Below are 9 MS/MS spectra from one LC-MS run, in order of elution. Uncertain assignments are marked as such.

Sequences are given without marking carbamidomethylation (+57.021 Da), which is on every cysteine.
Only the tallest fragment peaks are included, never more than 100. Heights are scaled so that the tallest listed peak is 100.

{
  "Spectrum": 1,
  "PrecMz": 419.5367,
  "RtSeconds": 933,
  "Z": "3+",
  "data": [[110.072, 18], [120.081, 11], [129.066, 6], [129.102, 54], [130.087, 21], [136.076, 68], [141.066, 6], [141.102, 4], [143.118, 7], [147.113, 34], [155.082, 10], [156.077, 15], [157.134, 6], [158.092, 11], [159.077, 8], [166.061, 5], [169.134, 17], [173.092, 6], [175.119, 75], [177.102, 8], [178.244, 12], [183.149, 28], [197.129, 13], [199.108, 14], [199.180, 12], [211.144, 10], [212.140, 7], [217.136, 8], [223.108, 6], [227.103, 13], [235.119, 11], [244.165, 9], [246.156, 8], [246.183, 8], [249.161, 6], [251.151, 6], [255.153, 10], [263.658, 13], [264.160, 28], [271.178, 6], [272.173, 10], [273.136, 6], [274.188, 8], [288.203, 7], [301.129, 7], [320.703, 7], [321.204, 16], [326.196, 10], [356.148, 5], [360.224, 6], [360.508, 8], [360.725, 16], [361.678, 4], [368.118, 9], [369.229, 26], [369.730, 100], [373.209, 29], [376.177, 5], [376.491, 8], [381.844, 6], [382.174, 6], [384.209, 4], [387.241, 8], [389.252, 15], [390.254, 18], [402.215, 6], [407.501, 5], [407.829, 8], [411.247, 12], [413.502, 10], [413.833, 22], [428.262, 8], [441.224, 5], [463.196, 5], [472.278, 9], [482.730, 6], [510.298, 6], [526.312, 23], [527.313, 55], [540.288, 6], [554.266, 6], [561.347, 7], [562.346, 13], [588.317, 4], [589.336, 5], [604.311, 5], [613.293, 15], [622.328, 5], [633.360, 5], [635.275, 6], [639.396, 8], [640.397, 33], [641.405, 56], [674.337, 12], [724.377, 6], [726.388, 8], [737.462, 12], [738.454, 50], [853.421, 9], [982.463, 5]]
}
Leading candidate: LPEEM(ox)TEHVR
Match probability: 90%
Modified residues: oxidation on M5
Theoretical neutral mass: 1255.5867 Da
Intensity explained: 14%
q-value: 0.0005
Order taken from the database: E3-T6
Annotation: 175.119 y1, 274.188 y2, 411.247 y3, 540.288 y4, 381.844 y9^3, 211.144 b2, 158.092 y1-NH3, 724.377 y6-CH4SO, 853.421 y7-CH4SO, 982.463 y8-CH4SO, 183.149 a2, 110.072 H immonium, 382.174 y9^3 13C

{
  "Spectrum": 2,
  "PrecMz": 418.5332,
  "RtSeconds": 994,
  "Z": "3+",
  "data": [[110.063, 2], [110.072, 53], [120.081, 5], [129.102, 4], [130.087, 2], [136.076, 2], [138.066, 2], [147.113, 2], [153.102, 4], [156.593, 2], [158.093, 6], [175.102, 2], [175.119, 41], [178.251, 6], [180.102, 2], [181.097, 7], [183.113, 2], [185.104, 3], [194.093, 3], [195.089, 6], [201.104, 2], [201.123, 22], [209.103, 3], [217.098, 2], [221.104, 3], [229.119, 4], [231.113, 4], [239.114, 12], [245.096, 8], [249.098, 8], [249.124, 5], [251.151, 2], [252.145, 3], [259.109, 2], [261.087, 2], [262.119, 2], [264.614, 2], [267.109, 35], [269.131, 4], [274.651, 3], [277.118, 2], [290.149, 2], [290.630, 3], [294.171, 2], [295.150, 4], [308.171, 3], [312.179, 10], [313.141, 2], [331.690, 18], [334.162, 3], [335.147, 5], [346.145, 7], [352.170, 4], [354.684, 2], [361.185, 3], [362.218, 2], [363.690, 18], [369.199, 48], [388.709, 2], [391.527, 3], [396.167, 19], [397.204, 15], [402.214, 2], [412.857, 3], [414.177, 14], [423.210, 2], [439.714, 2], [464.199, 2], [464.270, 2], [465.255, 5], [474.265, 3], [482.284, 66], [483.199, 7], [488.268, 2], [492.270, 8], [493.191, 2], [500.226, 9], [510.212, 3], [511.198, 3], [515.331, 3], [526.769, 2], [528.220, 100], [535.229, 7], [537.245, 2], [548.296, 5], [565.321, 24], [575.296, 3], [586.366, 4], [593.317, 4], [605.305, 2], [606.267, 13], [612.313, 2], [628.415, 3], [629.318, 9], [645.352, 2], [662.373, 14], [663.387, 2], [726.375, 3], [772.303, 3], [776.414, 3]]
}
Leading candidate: HEFNPM(ox)LGHR
Match probability: 99%
Modified residues: oxidation on M6
Theoretical neutral mass: 1252.5771 Da
Intensity explained: 72%
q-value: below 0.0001
Order taken from the database: H1-E2
Annotation: 175.119 y1, 312.179 y2, 156.593 y2^2, 369.199 y3, 185.104 y3^2, 482.284 y4, 629.318 y5, 726.375 y6, 363.690 y6^2, 267.109 b2, 414.177 b3, 528.220 b4, 264.614 b4^2, 313.141 b5^2, 772.303 b6, 158.093 y1-NH3, 295.150 y2-NH3, 352.170 y3-NH3, 464.270 y4-H2O, 465.255 y4-NH3, 565.321 y5-CH4SO, 662.373 y6-CH4SO, 331.690 y6-CH4SO^2, 776.414 y7-CH4SO, 249.098 b2-H2O, 396.167 b3-H2O, 510.212 b4-H2O, 511.198 b4-NH3, 239.114 a2, 500.226 a4, 412.857 p-NH3^3, 195.089 int GH, 245.096 int PM(ox), 249.124 int EF-CO, 259.109 int EF-H2O, 262.119 int FN, 277.118 int EF, 308.171 int LGH, 110.072 H immonium, 120.081 F immonium
Likely co-fragmented peptide: REHNLMIGER/3 at m/z 418.88, with 361.185 y3, 423.210 b3, 474.265 y4, 605.305 y5

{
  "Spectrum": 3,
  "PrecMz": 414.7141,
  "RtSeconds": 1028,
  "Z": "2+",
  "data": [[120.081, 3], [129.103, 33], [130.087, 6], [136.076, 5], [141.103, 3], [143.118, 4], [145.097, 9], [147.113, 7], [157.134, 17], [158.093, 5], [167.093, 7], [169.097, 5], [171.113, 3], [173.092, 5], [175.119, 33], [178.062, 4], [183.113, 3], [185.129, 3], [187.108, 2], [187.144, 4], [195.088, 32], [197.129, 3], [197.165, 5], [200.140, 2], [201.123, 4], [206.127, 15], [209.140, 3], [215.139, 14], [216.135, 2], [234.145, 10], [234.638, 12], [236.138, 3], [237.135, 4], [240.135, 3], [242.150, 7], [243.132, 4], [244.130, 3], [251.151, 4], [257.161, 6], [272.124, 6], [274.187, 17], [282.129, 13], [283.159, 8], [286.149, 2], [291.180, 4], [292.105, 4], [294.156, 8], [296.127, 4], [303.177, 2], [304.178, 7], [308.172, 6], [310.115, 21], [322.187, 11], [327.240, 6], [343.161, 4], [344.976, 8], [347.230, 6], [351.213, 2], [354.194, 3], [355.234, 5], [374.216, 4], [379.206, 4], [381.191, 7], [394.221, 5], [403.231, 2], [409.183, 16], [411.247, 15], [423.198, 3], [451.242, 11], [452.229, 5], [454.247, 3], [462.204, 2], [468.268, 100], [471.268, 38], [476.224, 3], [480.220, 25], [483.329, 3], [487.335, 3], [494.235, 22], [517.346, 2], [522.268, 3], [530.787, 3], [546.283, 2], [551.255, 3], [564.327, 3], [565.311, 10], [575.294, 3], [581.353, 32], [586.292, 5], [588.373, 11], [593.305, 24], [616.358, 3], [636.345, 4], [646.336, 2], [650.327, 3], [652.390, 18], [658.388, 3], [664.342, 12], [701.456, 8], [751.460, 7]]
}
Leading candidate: LEDPAAGR
Match probability: 90%
Modified residues: none
Theoretical neutral mass: 827.4137 Da
Intensity explained: 13%
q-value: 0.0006
Order taken from the database: L1-E2, A6-G7
Annotation: 175.119 y1, 303.177 y3, 374.216 y4, 471.268 y5, 236.138 y5^2, 586.292 y6, 243.132 b2, 158.093 y1-NH3, 286.149 y3-NH3, 454.247 y5-NH3, 215.139 a2
Likely co-fragmented peptide: ALHGDVAIGHVR/3 at m/z 415.57, with 185.129 b2, 274.187 y2, 322.187 b3, 379.206 b4, 411.247 y3, 468.268 y4, 494.235 b5, 581.353 y5, 593.305 b6, 652.390 y6, 664.342 b7, 751.460 y7

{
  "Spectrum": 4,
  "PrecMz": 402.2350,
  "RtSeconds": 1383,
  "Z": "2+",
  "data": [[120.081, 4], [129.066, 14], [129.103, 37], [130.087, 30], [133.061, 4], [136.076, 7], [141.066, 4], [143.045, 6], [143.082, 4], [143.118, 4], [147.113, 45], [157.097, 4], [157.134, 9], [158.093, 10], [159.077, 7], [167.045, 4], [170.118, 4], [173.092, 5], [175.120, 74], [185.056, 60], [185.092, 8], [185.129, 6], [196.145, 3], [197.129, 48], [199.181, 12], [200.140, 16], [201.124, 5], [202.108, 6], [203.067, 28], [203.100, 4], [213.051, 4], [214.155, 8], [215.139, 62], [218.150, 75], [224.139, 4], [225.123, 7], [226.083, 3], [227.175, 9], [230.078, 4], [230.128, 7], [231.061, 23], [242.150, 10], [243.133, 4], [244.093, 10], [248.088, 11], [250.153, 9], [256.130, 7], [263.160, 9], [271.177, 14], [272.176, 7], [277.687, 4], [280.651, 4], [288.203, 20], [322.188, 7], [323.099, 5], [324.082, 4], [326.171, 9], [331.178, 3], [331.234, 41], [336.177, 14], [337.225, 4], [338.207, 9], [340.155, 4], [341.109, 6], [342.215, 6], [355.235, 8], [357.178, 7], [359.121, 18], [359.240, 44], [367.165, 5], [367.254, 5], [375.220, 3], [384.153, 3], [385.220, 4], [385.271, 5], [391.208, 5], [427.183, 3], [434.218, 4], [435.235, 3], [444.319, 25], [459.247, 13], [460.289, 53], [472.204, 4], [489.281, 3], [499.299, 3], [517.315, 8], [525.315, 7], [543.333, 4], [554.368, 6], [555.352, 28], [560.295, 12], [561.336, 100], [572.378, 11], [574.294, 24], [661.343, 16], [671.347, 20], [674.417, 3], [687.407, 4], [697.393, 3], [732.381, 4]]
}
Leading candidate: EITTALR
Match probability: 65%
Alternatives: ELTTAIR, 35%
These differ only by I and L, which have the same mass.
Annotation under the best match: 175.120 y1, 288.203 y2, 359.240 y3, 460.289 y4, 561.336 y5, 674.417 y6, 243.133 b2, 158.093 y1-NH3, 271.177 y2-NH3, 342.215 y3-NH3, 225.123 b2-H2O, 326.171 b3-H2O, 215.139 a2
Likely co-fragmented peptide: DDQLLAK/2 at m/z 401.72, with 147.113 y1, 218.150 y2, 231.061 b2, 331.234 y3, 359.121 b3, 444.319 y4, 472.204 b4, 572.378 y5, 687.407 y6

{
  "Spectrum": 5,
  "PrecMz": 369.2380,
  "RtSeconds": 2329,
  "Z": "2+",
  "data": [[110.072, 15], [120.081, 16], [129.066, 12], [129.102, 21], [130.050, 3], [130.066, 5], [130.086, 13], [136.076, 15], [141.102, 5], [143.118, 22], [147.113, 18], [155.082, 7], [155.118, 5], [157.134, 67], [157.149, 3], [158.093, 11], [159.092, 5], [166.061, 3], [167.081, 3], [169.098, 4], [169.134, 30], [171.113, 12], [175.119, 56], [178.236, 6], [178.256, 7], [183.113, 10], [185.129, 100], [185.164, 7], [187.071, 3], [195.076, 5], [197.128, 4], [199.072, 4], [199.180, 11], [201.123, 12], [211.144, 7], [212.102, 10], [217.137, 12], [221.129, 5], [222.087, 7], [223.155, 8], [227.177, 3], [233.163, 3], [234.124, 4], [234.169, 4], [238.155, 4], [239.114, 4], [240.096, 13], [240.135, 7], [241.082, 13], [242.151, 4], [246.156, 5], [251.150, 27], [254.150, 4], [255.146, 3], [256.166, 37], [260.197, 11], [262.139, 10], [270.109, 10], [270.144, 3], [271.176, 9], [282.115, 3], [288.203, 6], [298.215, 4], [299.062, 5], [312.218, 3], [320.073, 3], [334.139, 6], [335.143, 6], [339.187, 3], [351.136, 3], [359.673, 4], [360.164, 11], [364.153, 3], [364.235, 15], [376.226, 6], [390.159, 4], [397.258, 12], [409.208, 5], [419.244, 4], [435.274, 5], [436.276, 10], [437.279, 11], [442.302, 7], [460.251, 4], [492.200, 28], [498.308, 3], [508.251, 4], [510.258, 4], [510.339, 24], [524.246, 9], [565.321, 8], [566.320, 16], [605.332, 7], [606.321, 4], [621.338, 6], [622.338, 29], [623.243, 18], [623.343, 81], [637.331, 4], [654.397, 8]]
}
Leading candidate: HLAIVGK
Match probability: 75%
Annotation: 147.113 y1, 251.150 b2, 435.274 b4, 129.102 y1-H2O, 130.086 y1-NH3, 223.155 a2, 110.072 H immonium

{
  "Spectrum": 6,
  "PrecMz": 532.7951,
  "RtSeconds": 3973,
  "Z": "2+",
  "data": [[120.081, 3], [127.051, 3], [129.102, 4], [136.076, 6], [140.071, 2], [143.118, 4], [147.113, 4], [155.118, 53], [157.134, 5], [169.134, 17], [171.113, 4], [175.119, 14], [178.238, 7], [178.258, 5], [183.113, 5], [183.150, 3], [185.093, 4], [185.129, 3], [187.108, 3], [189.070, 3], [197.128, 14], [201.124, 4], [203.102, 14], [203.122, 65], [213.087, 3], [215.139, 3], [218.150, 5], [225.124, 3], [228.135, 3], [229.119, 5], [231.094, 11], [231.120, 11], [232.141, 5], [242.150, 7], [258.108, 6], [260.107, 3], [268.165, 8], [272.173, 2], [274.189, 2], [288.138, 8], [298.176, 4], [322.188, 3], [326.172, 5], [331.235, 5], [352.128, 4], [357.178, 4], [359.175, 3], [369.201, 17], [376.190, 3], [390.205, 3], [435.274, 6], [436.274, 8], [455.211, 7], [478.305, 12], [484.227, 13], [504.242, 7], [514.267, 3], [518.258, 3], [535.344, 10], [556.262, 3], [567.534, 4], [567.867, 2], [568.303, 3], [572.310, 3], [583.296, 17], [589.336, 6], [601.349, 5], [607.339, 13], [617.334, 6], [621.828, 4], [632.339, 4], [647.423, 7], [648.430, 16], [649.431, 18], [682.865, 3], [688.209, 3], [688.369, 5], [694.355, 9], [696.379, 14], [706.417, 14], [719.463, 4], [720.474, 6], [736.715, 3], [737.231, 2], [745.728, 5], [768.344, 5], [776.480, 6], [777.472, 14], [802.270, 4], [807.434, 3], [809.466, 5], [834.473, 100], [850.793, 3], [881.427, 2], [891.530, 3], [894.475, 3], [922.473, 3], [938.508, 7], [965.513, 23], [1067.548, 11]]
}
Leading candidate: VMGAVEFLAK
Match probability: 99%
Modified residues: none
Theoretical neutral mass: 1063.5736 Da
Intensity explained: 36%
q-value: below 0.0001
Order taken from the database: none
Annotation: 147.113 y1, 218.150 y2, 331.235 y3, 478.305 y4, 607.339 y5, 706.417 y6, 834.473 y8, 965.513 y9, 231.120 b2, 288.138 b3, 359.175 b4, 129.102 y1-H2O, 201.124 y2-NH3, 589.336 y5-H2O, 203.122 a2, 228.135 int GAV, 260.107 int MGA, 357.178 int GAVE, 376.190 int VEF, 390.205 int EFL, 120.081 F immonium
Likely co-fragmented peptide: TETPVEEILVDGHR/3 at m/z 532.27, with 175.119 y1, 369.201 y3, 484.227 y4, 583.296 y5, 696.379 y6, 809.466 y7, 938.508 y8, 1067.548 y9

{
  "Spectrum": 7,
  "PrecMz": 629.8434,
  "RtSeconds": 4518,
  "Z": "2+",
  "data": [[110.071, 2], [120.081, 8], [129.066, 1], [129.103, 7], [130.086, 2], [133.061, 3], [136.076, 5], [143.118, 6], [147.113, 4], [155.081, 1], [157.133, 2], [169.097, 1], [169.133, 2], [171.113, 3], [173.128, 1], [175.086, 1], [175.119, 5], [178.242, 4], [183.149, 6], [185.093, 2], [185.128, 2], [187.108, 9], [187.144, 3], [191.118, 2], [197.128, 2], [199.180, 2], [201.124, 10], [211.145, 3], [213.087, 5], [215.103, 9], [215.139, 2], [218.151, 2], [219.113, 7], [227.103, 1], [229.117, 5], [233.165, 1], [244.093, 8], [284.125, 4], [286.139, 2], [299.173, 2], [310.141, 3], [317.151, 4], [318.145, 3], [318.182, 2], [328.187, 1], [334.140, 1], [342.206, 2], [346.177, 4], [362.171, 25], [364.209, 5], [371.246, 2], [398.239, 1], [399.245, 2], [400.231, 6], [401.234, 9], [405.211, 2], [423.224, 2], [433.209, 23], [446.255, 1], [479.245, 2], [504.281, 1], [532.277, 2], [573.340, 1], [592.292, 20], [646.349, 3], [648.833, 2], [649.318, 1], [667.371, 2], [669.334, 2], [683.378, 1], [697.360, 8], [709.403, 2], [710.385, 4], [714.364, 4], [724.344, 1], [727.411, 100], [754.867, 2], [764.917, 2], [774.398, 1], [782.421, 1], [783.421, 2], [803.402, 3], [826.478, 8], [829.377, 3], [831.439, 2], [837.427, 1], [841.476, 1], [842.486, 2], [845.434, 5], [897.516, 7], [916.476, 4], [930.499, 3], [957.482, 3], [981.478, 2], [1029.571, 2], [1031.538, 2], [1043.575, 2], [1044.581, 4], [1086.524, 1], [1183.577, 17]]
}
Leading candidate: DVFAVPGPITSR
Match probability: 99%
Modified residues: none
Theoretical neutral mass: 1257.6717 Da
Intensity explained: 54%
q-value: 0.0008
Order taken from the database: D1-V2, P6-G7, P8-S11
Annotation: 175.119 y1, 573.340 y5, 727.411 y7, 364.209 y7^2, 826.478 y8, 897.516 y9, 1044.581 y10, 215.103 b2, 362.171 b3, 433.209 b4, 532.277 b5, 346.177 y3-NH3, 709.403 y7-H2O, 710.385 y7-NH3, 187.108 a2, 405.211 a4, 504.281 a5, 143.118 int AV-CO, 155.081 int PG, 169.133 int VP-CO, 171.113 int AV, 183.149 int PI-CO, 187.144 int IT-CO, 191.118 int FA-CO, 197.128 int VP, 211.145 int PI, 215.139 int IT, 219.113 int FA, 318.182 int VFA, 120.081 F immonium
Likely co-fragmented peptide: DILAAQAEIDAK/2 at m/z 629.34, with 147.113 y1, 218.151 y2, 229.117 b2, 342.206 b3, 774.398 y7, 845.434 y8, 916.476 y9

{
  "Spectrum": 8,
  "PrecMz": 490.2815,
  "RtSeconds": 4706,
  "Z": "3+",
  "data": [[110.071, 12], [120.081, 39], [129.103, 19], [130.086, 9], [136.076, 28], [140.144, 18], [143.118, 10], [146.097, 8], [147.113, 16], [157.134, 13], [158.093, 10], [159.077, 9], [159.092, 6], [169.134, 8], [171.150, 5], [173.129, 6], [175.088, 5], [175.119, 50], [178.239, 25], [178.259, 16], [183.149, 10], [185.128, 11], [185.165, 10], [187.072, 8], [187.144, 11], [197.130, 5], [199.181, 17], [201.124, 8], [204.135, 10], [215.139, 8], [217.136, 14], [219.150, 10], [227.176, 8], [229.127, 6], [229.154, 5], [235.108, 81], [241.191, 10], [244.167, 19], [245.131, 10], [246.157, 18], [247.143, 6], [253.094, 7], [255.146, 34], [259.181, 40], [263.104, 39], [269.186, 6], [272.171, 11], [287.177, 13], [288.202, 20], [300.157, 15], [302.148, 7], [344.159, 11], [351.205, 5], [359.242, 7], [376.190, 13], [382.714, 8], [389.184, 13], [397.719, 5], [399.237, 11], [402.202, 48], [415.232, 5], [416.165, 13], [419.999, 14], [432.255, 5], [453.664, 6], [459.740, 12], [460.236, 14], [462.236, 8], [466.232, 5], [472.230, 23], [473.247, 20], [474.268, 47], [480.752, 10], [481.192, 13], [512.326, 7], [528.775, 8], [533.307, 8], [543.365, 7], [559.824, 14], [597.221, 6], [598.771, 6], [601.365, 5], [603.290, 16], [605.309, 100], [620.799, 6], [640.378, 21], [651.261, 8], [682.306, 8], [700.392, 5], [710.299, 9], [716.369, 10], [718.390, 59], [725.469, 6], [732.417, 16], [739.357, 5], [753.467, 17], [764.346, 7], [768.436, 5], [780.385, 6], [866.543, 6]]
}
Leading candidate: RLEIAGLLHDFGK
Match probability: 90%
Modified residues: none
Theoretical neutral mass: 1467.8198 Da
Intensity explained: 16%
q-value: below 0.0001
Order taken from the database: R1-E3, A5-G6
Annotation: 147.113 y1, 204.135 y2, 351.205 y3, 466.232 y4, 603.290 y5, 302.148 y5^2, 716.369 y6, 415.232 y7^2, 399.237 b3, 512.326 b4, 640.378 b6, 753.467 b7, 866.543 b8, 559.824 b10^2, 129.103 y1-H2O, 130.086 y1-NH3, 725.469 a7, 110.071 H immonium, 120.081 F immonium
Likely co-fragmented peptide: DFLMGEIR/2 at m/z 490.75, with 175.119 y1, 263.104 b2, 288.202 y2, 376.190 b3, 474.268 y4, 605.309 y5, 718.390 y6

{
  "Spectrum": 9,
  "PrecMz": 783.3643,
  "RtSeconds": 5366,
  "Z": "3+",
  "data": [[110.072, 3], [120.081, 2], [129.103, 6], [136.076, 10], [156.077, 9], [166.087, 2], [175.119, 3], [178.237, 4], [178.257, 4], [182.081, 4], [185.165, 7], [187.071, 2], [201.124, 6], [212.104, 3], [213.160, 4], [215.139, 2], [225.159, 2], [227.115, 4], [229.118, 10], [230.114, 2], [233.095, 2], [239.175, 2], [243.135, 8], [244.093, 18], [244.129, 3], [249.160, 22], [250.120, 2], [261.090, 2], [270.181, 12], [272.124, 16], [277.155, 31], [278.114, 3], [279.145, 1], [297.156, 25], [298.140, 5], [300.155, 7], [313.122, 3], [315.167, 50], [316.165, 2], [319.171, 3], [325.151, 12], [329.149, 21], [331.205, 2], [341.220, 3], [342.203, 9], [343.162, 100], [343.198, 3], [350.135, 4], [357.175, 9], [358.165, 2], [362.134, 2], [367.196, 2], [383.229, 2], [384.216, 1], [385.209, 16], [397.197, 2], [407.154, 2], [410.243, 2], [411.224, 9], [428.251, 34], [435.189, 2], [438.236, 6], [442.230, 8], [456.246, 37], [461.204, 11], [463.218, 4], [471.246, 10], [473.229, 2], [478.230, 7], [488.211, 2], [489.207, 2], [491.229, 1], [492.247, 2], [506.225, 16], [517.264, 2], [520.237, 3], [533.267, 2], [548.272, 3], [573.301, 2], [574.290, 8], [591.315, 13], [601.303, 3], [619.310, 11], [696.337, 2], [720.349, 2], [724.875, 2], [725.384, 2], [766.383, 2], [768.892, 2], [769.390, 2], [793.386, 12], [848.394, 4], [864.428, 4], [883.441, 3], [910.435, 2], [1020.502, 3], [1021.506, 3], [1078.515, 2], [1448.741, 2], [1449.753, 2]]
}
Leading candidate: NYNVNGVNYTMDVAPYVDSGR
Match probability: 90%
Modified residues: none
Theoretical neutral mass: 2347.0539 Da
Intensity explained: 7%
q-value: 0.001
Order taken from the database: N1-Y2, N3-V4, N5-M11, D12-V13, V17-D18, S19-G20
Annotation: 175.119 y1, 319.171 y3, 533.267 y5, 696.337 y6, 793.386 y7, 397.197 y7^2, 864.428 y8, 1078.515 y10, 278.114 b2, 491.229 b4, 261.090 b2-NH3, 250.120 a2, 136.076 Y immonium

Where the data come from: This one is from Moorella thermoacetica ATCC 39073. Proteomics of the Moorella thermoacetica-CdS photosynthetic biohybrid system, aiming to clarify electron transport, CO2 fixation and energy production. The sample: strain: ATCC 39073. Proteins were cut into peptides with trypsin. Setup: Orbitrap Fusion Lumos, HCD.